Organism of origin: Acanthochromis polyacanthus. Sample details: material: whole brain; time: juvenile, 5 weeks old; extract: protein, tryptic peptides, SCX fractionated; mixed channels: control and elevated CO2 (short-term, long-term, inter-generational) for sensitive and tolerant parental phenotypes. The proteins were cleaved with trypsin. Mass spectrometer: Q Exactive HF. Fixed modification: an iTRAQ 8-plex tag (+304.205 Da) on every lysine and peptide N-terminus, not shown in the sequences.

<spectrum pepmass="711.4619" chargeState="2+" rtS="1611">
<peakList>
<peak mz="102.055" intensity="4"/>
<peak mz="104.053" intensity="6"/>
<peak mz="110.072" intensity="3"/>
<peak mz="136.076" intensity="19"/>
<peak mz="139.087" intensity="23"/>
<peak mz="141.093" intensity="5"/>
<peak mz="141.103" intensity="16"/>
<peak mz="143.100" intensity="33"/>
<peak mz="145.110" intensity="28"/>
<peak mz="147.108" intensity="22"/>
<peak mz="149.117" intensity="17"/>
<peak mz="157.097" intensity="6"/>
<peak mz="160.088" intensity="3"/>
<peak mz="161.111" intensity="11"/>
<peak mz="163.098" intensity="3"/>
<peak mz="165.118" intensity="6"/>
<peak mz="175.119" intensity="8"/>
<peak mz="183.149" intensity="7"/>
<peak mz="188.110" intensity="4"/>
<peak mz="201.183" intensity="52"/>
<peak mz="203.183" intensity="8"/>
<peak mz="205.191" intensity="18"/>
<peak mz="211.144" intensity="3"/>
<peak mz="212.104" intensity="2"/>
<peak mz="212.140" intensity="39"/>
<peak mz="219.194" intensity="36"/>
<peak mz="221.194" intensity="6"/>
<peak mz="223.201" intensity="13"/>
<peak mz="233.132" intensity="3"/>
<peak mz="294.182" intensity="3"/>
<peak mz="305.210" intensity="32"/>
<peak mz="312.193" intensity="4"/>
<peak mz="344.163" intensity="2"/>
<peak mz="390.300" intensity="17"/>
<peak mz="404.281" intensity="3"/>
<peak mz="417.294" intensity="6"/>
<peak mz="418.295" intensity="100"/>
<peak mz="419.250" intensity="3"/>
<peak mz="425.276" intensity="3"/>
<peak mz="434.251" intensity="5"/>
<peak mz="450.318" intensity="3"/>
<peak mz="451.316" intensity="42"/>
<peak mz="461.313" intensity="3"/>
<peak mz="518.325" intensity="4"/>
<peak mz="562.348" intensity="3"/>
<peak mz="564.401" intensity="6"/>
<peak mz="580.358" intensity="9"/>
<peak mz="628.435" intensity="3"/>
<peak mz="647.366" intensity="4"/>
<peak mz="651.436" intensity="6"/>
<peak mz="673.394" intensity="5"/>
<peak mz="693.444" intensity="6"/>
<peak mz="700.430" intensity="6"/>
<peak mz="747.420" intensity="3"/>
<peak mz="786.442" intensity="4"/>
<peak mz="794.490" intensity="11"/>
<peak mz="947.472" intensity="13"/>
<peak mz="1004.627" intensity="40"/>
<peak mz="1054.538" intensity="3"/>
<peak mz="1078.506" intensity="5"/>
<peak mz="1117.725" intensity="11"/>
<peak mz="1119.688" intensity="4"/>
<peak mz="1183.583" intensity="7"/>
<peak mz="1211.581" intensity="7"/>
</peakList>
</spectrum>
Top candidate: LPITLEK, 95%
Elemental formula: C52[13C]14H116N14[15N]2O17
Monoisotopic mass: 1420.9115 Da
Bonds covered: 5 of 6
Protein's organism: Acanthochromis polyacanthus
Residues the ladder does not order: P2-I3
Labelled peaks:
- Imm-E, 102.06
- PIT-H2O internal, 294.18
- whole tag, 305.21
- PIT internal, 312.19
- a1+, 390.30
- b1+, 418.30
- PITL internal, 425.28
- y1+, 451.32
- y2-H2O+, 562.35
- y2+, 580.36
- b3+, 628.44
- y3+, 693.44
- y4+, 794.49
- y6+, 1004.63
Likely also present: NVEGQDMLYQSLK, charge 3, m/z 711.72; its peaks: b2+ 518.33, y2+ 564.40, b3+ 647.37, y3+ 651.44, b6+ 947.47, b7+ 1078.51